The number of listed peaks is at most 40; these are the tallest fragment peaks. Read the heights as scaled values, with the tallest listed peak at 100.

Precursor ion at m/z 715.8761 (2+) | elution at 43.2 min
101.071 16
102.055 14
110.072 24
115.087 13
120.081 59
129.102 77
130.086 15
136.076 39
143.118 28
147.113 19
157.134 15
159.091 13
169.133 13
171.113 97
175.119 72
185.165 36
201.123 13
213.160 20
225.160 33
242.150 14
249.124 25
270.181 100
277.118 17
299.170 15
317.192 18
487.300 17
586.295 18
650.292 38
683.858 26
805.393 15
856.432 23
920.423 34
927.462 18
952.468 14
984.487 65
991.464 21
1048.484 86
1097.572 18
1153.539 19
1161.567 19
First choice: VAVIGAGNVAM[Oxidation]DAAR
Assignment confidence: near certain, 99%
PTMs: oxidation on M11 | Monoisotopic mass: 1429.7347 Da | Precursor error: +2.0 ppm | Bonds covered: 8 of 14 | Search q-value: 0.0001 | Stretches of unproven order: V1-A2, G7-V9, A10-D12
Assigned peaks:
b3	270.181
b2	171.113
y11	1048.484
y1	175.119
y11-64	984.487
y6	650.292
internal VI-28	185.165
y9	920.423
a2	143.118
y9-64	856.432
y10	991.464
internal VI	213.160
y12	1161.567
y10-64	927.462
y3	317.192
y6-64	586.295
y12-64	1097.572
internal IGAG	299.170
internal IGA	242.150

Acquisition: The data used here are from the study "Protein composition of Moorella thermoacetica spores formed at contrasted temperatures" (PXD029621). Species sampled: Moorella thermoacetica ATCC 39073. Sample conditions: strain: ATCC 39073; material: spores; treatment: sporulation at 55 °C; medium: meat liver agar; extract: total spore protein extract. Protein cleavage by trypsin. Which instrument and fragmentation? Exactive Plus and HCD.